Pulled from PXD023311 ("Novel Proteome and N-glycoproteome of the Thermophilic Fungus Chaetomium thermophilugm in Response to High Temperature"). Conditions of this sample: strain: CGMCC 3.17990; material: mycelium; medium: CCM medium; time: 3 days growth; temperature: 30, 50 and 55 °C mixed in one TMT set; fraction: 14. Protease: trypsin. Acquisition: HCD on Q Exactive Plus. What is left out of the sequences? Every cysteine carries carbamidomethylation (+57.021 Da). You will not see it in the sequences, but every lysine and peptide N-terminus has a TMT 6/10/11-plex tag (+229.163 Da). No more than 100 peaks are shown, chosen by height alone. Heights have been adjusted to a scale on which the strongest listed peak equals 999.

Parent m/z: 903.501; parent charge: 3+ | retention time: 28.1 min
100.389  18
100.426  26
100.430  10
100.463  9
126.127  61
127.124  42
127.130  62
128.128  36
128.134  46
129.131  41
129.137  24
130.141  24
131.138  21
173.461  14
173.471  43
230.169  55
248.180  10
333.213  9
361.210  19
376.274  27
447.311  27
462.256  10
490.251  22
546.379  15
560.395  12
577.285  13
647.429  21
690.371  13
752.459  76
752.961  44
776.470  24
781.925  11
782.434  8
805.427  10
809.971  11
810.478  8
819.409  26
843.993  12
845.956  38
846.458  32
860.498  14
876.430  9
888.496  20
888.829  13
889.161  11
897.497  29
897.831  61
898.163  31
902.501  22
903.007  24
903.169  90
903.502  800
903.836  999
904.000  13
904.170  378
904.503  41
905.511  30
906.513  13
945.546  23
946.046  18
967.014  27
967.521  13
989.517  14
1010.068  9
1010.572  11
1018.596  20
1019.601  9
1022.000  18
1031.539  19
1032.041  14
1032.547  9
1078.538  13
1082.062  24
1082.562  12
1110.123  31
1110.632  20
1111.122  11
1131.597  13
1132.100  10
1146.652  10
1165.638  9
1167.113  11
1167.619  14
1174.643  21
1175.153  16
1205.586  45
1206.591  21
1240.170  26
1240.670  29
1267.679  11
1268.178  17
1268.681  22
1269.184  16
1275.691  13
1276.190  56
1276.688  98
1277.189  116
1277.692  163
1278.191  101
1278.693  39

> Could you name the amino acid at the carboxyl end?
Lysine, K.

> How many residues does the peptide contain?
It has 18 residues.

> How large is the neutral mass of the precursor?
2707.481 Da, obtained as 3 × (m/z − 1.00728).

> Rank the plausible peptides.
  MESLEGLTDKQIEETVAK 0.99

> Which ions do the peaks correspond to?
- 126.13: tag reporter
- 127.12: tag reporter
- 127.13: tag reporter
- 128.13: tag reporter
- 128.13: tag reporter
- 129.13: tag reporter
- 129.14: tag reporter
- 130.14: tag reporter
- 131.14: tag reporter
- 230.17: whole tag
- 333.21: a1
- 361.21: b1
- 376.27: y1
- 447.31: y2
- 462.26: a2
- 490.25: b2
- 546.38: y3
- 577.29: b3
- 647.43: y4
- 690.37: b4
- 752.46: y9 2+
- 752.96: y9 2+ 13C
- 776.47: y5
- 781.93: b10 2+
- 782.43: b10 2+ 13C
- 809.97: y10 2+
- 810.48: y10 2+ 13C
- 819.41: b5
- 845.96: b11 2+
- 846.46: b11 2+ 13C
- 860.50: y11 2+
- 876.43: b6
- 897.50: precursor-H2O 3+
- 897.83: precursor-NH3 3+
- 898.16: precursor-NH3 3+ 13C
- 903.50: precursor 3+
- 903.84: precursor 3+ 13C
- 904.17: precursor 3+ 13C2
- 904.50: precursor 3+ 13C3
- 945.55: y13 2+
- 946.05: y13 2+ 13C
- 967.01: b13 2+
- 967.52: b13 2+ 13C
- 989.52: b7
- 1010.07: y14 2+
- 1010.57: y14 2+ 13C
- 1018.60: y7
- 1019.60: y7 13C
- 1031.54: b14 2+
- 1032.04: b14 2+ 13C
- 1032.55: b14 2+ 13C2
- 1082.06: b15 2+
- 1082.56: b15 2+ 13C
- 1110.12: y16 2+
- 1110.63: y16 2+ 13C
- 1131.60: b16 2+
- 1132.10: b16 2+ 13C
- 1146.65: y8
- 1165.64: y17-H2O 2+
- 1167.11: b17 2+
- 1167.62: b17 2+ 13C
- 1174.64: y17 2+
- 1175.15: y17 2+ 13C
- 1205.59: b9
- 1206.59: b9 13C